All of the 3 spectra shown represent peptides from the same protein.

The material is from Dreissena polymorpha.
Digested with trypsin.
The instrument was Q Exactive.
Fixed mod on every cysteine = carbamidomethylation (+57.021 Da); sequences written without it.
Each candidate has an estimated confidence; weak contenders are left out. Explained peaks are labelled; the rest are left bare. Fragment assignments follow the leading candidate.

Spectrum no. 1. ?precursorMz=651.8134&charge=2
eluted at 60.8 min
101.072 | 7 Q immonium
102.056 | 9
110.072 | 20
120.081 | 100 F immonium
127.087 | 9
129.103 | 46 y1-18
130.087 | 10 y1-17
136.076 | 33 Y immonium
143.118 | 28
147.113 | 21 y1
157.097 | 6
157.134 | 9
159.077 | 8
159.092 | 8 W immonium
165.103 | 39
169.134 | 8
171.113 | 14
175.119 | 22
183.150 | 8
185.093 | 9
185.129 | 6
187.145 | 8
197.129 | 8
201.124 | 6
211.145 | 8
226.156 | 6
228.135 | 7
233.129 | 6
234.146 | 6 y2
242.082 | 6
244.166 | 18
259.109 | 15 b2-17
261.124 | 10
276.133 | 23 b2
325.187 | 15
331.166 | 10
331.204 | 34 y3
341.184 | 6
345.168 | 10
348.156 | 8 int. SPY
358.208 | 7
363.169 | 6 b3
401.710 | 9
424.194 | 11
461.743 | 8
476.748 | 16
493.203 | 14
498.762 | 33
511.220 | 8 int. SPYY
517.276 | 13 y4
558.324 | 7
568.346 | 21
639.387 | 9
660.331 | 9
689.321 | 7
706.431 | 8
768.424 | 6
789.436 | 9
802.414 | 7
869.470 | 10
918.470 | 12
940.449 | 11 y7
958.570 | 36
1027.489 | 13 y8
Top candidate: FQSPYYWPSK (confidence 99%)
Apparently also in the isolation window: VAPEEHPVLLTEAPLNPK [z=3] - b2 = 171.11; y2 = 244.17; y3 = 358.21; y5 = 568.35; y6 = 639.39; y7 = 768.42; y8 = 869.47

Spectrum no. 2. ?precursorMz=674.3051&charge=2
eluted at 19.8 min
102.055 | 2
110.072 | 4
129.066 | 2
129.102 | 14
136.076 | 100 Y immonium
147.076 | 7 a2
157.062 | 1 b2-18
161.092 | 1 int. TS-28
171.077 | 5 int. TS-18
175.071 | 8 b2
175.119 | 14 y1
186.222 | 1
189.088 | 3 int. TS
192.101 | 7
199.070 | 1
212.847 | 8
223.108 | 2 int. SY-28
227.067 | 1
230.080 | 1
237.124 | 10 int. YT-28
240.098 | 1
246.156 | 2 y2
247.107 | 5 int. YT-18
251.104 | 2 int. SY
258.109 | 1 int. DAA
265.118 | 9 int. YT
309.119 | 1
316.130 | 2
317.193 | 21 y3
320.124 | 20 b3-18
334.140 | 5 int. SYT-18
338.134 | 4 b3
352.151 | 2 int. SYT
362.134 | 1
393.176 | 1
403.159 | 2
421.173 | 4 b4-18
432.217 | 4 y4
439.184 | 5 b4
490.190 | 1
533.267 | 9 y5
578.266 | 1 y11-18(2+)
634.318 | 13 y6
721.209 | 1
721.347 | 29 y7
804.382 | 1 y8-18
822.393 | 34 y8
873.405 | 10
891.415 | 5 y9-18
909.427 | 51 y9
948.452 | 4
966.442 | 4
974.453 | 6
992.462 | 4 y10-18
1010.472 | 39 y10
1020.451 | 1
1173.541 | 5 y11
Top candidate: SSYTSTSTTDAAR (confidence 99%)

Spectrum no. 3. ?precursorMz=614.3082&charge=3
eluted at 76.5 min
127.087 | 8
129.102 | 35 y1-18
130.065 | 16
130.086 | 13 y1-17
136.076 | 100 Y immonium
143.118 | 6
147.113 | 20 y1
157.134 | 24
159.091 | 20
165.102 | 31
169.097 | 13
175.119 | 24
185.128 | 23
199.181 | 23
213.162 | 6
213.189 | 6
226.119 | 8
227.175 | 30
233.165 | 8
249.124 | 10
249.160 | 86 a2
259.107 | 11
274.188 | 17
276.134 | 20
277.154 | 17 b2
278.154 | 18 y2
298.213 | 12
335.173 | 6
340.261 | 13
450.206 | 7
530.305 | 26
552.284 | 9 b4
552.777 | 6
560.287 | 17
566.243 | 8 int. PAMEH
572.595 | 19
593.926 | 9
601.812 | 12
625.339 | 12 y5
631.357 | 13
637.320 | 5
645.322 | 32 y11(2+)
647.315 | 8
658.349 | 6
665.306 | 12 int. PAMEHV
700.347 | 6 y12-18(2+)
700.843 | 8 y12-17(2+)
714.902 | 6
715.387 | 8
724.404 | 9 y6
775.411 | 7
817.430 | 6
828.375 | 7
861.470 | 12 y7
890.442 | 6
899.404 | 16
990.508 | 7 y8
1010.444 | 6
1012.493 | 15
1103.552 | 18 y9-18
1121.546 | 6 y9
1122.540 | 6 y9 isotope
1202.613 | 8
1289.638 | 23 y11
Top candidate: YIFQPAMEHVYALMK (confidence 99%)

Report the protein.
Regulator of G-protein signaling 7 (DPMN_034342, A0A9D4M6N8).

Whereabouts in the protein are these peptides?
FQSPYYWPSK (103-112), YIFQPAMEHVYALMK (396-410), SSYTSTSTTDAAR (532-544).

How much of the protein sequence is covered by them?
38/570 residues (7%).